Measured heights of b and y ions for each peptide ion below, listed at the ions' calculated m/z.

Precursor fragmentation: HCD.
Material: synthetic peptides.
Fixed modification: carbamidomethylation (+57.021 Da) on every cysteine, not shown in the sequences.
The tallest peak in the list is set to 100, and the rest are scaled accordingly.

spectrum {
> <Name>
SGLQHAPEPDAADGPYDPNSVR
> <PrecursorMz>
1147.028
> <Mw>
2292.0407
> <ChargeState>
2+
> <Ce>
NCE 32
m/z Int. assignment
572.315 100 y5
594.299 61 b6
1004.480 40 y9
1699.756 28 y16
523.262 24 b5
820.395 9 b8
1261.581 8 y12
1473.661 8 y14
1721.740 8 b17
1289.576 7 b13
954.430 6 y18++
175.119 5 y1
1770.793 5 y17
258.145 4 b3
1032.474 4 b10
386.203 3 b4
737.334 3 y14++
1119.506 3 y10
687.342 2 y6
850.382 2 y16++
947.458 2 y8
1010.438 2 b20++
1103.512 2 b11
1190.544 2 y11
274.187 1 y2
361.219 1 y3
885.900 1 y17++
}

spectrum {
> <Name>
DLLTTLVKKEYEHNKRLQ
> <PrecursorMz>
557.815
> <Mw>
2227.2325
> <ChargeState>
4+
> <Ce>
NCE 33
m/z Int. assignment
667.381 100 y16+++
629.686 70 y15+++
596.004 30 y14+++
229.118 28 b2
786.436 23 y12++
147.076 20 y1
736.902 20 y11++
672.855 19 y10++
893.502 18 y14++
562.321 14 y13+++
842.978 12 y13++
398.233 9 y6++
658.399 8 y5
944.026 5 y15++
260.160 4 y2
544.286 4 y8++
342.202 3 b3
491.604 3 y11+++
524.627 3 y12+++
544.357 3 y4
608.807 3 y9++
795.458 3 y6
416.262 1 y3
705.076 1 y17+++
1087.564 1 y8
}

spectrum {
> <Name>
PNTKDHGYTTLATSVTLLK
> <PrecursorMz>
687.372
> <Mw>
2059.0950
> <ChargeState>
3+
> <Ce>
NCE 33
m/z Int. assignment
832.514 100 y8
761.477 75 y7
558.259 41 b10++
212.103 39 b2
945.598 35 y9
614.801 31 b11++
474.329 29 y4
660.429 29 y6
260.197 28 y2
457.212 27 b8++
1046.646 27 y10
147.113 24 y1
507.736 20 b9++
1147.693 19 y11
187.144 16 y3++
373.281 14 y3
650.320 13 b12++
913.416 13 b8
982.028 13 y18++
925.007 12 y17++
844.418 11 b16++
313.151 10 b3
573.397 9 y5
750.353 9 b7
693.331 8 b6
375.680 5 b7++
744.360 5 b14++
874.483 4 y16++
1014.464 4 b9
1115.512 4 b10
556.273 3 b5
347.169 2 b6++
}

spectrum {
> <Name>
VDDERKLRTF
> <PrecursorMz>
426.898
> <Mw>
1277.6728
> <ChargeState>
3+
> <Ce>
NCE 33
m/z Int. assignment
590.309 100 y9++
475.283 56 y7++
532.796 28 y8++
410.761 6 y6++
664.414 3 y5
215.103 2 b2
423.235 2 y3
536.319 2 y4
267.134 1 y2
}

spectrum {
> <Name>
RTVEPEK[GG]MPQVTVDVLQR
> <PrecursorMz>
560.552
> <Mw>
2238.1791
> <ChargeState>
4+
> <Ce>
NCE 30
m/z Int. assignment
630.357 100 y5
486.267 73 b4
729.425 49 y6
830.473 47 y7
655.830 41 b10++
416.262 34 y3
515.330 31 y4
705.364 24 b11++
357.224 20 b3
712.362 17 b6
1085.541 16 b8
543.274 14 b8++
175.119 12 y1
303.178 10 y2
591.800 10 b9++
929.541 10 y8
755.888 8 b12++
862.935 8 b14++
504.261 6 b12+++
577.830 6 y10++
954.500 6 b7
643.350 5 y11++
877.467 5 y14++
1154.653 4 y10
}

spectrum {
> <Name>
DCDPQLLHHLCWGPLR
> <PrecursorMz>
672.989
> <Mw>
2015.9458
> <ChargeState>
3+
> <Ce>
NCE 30
m/z Int. assignment
813.938 100 y13++
871.451 34 y14++
276.065 19 b2
701.382 15 y11++
391.092 14 b3
588.298 13 y9++
1038.530 13 y8
788.387 11 y6
901.471 9 y7
519.769 8 y8++
644.840 8 y10++
765.412 7 y12++
1175.589 7 y9
442.277 5 y4
628.357 5 y5
175.119 4 y1
1288.673 3 y10
385.256 2 y3
729.287 2 b6
616.203 1 b5
}

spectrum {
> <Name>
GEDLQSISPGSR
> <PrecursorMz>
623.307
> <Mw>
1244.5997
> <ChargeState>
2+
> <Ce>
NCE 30
m/z Int. assignment
703.373 100 y7
503.257 78 y5
302.098 71 b3
831.432 63 y8
416.225 44 y4
616.341 33 y6
187.071 17 b2
415.182 15 b4
175.119 8 y1
944.516 7 y9
1059.543 7 y10
543.241 5 b5
630.273 4 b6
472.762 2 y9++
262.151 1 y2
}

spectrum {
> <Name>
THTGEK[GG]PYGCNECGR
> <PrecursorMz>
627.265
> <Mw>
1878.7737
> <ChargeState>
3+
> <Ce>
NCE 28
m/z Int. assignment
852.309 100 y7
239.114 94 b2
821.341 85 y13++
1112.425 85 y9
556.716 58 y9++
635.257 33 y5
768.363 33 b6
677.785 28 y10++
514.743 27 b8++
543.254 26 b9++
795.287 26 y6
770.817 24 y12++
1015.372 24 y8
384.685 15 b6++
340.162 14 b3
392.171 14 y3
521.214 14 y4
526.226 13 b5
433.212 9 b7++
623.269 7 b10++
398.147 6 y6++
232.140 5 y2
426.658 4 y7++
744.812 4 b12++
1028.480 3 b8
1085.501 3 b9
397.183 2 b4
742.306 2 y11++
}

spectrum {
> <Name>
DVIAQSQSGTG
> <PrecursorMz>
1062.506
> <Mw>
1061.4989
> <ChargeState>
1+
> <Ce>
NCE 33
m/z Int. assignment
328.187 100 b3
215.103 63 b2
399.224 63 b4
614.314 21 b6
527.282 16 b5
536.231 15 y6
449.199 11 y5
321.140 10 y4
664.290 7 y7
735.327 5 y8
829.405 4 b8
234.108 3 y3
}

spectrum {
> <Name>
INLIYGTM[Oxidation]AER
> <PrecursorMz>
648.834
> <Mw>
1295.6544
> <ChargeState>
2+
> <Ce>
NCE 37
m/z Int. assignment
228.134 100 b2
341.218 36 b3
843.367 31 y7
680.303 15 y6
956.451 10 y8
175.119 9 y1
1069.535 4 y9
375.199 3 y3
304.162 1 y2
422.187 1 y7++
1183.578 1 y10
}

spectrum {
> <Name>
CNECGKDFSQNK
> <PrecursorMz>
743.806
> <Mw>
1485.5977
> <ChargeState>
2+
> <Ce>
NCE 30
m/z Int. assignment
404.123 100 b3
261.156 72 y2
275.081 56 b2
623.315 51 y5
923.458 29 y8
1083.489 27 y9
147.113 20 y1
1011.366 20 b8
864.297 19 b7
1098.398 19 b9
606.769 16 y10++
476.246 15 y4
}

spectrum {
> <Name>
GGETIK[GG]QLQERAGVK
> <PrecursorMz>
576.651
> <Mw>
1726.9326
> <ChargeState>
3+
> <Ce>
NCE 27
m/z Int. assignment
742.931 100 y12++
635.865 99 y10++
692.407 60 y11++
514.796 19 y9++
244.093 17 b3
115.050 15 b2
345.140 15 b4
807.452 14 y13++
147.113 10 y1
450.767 7 y8++
659.383 6 y6
787.442 6 y7
791.421 6 b14++
394.225 5 y7++
700.362 5 b6
900.526 5 y8
458.225 4 b5
530.341 3 y5
828.421 3 b7
1028.585 3 y9
330.195 2 y6++
835.963 2 y14++
265.674 1 y5++
303.203 1 y3
374.240 1 y4
941.505 1 b8
}

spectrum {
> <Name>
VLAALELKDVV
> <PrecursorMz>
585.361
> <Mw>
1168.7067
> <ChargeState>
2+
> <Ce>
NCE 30
m/z Int. assignment
213.160 100 b2
284.197 91 b3
355.234 88 b4
957.562 57 y9
953.567 51 b9
468.318 42 b5
118.086 41 y1
702.403 28 y6
573.361 22 y5
815.487 22 y7
886.524 20 y8
460.277 16 y4
1052.635 13 b10
217.155 11 y2
597.361 11 b6
477.287 8 b9++
}

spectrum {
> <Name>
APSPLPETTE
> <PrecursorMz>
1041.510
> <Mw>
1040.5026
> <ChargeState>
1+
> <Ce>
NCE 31
m/z Int. assignment
576.251 100 y5
786.388 30 y7
466.266 26 b5
353.182 9 b4
256.129 7 b3
350.156 7 y3
692.361 7 b7
873.420 7 y8
689.335 5 y6
793.409 5 b8
970.473 5 y9
169.097 3 b2
894.457 3 b9
563.319 2 b6
}